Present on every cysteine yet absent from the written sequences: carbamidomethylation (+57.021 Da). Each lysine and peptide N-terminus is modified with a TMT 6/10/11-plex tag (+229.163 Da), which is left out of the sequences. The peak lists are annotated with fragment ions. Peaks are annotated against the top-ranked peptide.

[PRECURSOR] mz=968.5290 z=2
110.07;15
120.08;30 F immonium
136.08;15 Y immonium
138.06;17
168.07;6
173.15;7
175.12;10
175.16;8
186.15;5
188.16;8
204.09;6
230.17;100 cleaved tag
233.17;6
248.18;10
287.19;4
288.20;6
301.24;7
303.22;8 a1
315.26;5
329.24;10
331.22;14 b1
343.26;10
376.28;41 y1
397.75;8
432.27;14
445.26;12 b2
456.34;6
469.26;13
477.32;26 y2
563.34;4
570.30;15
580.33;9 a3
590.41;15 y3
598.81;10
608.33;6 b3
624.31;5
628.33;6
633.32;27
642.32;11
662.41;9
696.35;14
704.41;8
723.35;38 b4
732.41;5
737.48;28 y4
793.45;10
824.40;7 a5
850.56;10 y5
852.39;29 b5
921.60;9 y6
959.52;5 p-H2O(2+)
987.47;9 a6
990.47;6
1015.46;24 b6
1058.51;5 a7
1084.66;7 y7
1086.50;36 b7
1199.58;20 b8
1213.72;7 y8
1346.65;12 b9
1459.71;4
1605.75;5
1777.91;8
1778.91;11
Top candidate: TNYDEYAIFLTK
Assignment confidence: almost certain, 99%
Intensity explained: 60%
Backbone bonds with an ion: 11 of 11
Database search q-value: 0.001
Observed mass: 1935.043 Da
Cleavage: one end was not made by the enzyme

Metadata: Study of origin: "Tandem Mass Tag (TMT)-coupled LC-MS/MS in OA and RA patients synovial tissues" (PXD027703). The analysed material came from Homo sapiens. Sample conditions: run type: fraction series; material: synovial tissue; mixed groups: rheumatoid arthritis pools and osteoarthritis pools; extract: high pH reversed-phase peptide fraction. Proteolytic enzyme: trypsin. Precursors were fragmented using HCD; instrument: Q Exactive.